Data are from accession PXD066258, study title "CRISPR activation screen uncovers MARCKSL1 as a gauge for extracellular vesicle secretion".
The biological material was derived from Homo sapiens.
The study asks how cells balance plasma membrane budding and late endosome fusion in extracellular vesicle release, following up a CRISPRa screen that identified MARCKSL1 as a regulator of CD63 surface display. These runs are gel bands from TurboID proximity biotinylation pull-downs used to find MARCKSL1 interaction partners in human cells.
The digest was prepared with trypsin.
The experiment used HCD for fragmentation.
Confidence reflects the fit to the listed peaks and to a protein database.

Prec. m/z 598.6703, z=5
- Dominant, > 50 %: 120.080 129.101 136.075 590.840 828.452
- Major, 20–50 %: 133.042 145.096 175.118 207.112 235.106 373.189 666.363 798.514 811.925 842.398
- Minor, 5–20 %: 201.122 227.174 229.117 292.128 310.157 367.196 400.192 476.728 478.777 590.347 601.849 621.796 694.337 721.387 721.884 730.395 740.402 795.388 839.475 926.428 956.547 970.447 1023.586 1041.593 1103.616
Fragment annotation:
367.20,y3+
621.80,y10++
795.39,y13++
926.43,y15++
235.11,b2+
129.10,y1-H2O+
207.11,a2+
120.08,immonium F
133.04,immonium C(cam)
136.08,immonium Y
Best hit: AYVESIC(cam)SNNFDSFLHETHENKYGK
ID confidence: uncertain
Also possible: none close